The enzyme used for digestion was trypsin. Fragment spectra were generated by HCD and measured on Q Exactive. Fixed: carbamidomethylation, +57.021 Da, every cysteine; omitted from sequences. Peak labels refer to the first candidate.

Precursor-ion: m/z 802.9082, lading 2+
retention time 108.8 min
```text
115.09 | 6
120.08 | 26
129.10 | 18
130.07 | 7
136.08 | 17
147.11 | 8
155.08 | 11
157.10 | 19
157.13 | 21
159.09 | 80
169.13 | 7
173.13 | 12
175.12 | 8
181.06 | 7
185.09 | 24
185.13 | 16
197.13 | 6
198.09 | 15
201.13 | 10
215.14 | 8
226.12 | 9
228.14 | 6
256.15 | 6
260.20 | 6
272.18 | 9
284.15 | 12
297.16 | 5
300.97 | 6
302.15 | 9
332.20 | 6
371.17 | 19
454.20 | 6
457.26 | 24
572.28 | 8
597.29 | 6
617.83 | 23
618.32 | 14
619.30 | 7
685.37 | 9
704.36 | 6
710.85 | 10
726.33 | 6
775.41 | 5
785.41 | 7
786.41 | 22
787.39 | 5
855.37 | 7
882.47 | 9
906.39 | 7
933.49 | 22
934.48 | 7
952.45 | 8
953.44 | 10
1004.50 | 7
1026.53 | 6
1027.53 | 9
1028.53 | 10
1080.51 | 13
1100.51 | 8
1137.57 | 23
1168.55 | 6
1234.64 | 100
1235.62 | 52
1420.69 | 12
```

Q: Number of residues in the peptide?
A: It contains 14 residues.

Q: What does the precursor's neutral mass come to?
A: Evaluating 2 × (m/z − 1.00728) gives 1603.802 Da.

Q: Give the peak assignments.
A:
m/z 120.08: imm. F
m/z 155.08: PG internal
m/z 157.10: a2+
m/z 159.09: imm. W
m/z 175.12: y1+
m/z 185.09: b2+
m/z 197.13: TL-H2O internal
m/z 215.14: TL internal
m/z 226.12: QP internal
m/z 272.18: y2+
m/z 302.15: PGF internal
m/z 371.17: b3+
m/z 457.26: y4+
m/z 572.28: y5+
m/z 617.83: y11++
m/z 685.37: y6+
m/z 710.85: y12++
m/z 786.41: y7+
m/z 933.49: y8+
m/z 1137.57: y10+
m/z 1234.64: y11+
m/z 1420.69: y12+

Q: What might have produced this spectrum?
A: SPWPGFFTLDGQPR
Confidence in the match: 99%

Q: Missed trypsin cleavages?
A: Missed cleavages: none.